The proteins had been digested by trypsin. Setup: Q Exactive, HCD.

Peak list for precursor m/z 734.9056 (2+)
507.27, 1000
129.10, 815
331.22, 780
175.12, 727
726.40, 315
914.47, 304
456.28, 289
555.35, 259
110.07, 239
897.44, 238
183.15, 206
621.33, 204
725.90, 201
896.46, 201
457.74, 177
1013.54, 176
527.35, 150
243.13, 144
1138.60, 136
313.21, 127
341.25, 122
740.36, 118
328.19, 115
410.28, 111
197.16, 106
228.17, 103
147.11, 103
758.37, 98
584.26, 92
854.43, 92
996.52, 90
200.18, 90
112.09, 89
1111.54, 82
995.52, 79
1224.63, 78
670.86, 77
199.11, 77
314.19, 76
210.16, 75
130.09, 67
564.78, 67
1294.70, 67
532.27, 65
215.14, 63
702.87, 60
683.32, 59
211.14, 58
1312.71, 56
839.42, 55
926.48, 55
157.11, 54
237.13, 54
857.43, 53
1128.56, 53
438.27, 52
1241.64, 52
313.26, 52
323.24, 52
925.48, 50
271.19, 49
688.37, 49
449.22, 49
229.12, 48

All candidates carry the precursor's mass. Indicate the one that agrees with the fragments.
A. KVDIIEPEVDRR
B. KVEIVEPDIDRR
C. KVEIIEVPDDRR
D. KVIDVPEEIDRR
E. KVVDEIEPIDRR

The answer is D, KVIDVPEEIDRR.

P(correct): 0.90
Identified fragments: 112.09 imm R-NH3, 157.11 y1-H2O, 175.12 y1, 200.18 a2, 210.16 b2-H2O, 211.14 b2-NH3, 215.14 int(EI-CO), 228.17 b2, 229.12 int(ID), 243.13 int(EI), 313.21 y2-H2O, 313.26 a3, 314.19 y2-NH3, 323.24 b3-H2O, 328.19 int(VID), 331.22 y2, 341.25 b3, 438.27 b4-H2O, 449.22 y7-NH3^2, 456.28 b4, 457.74 y7^2, 507.27 y8^2, 527.35 a5, 555.35 b5, 564.78 y9^2, 584.26 int(PEEID), 621.33 y10^2, 670.86 y11^2, 688.37 y5, 725.90 precursor-H2O^2, 726.40 precursor-NH3^2, 740.36 int(PEEIDR), 896.46 y7-H2O, 897.44 y7-NH3, 914.47 y7, 995.52 y8-H2O, 996.52 y8-NH3, 1013.54 y8, 1111.54 y9-NH3, 1128.56 y9, 1138.60 b10, 1224.63 y10-NH3, 1241.64 y10, 1294.70 b11